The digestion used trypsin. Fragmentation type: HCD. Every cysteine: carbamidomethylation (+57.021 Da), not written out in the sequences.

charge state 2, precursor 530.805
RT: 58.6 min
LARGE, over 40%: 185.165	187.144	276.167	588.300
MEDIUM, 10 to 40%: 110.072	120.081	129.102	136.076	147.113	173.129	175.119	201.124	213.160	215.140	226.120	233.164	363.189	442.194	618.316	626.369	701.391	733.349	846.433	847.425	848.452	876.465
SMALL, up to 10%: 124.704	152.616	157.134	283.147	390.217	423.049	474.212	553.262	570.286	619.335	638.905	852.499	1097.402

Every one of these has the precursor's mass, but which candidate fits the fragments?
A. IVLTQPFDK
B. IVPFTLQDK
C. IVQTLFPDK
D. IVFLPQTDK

Candidate D. Matched ions (b and y): 3 for A, 3 for B, 4 for C and 6 for D.

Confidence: 0.99
Interpreted peaks: 120.081 = imm F, 129.102 = y1-H2O, 147.113 = y1, 185.165 = a2, 213.160 = b2, 363.189 = y3, 442.194 = int PQTD, 570.286 = y5-H2O, 588.300 = y5, 701.391 = y6, 848.452 = y7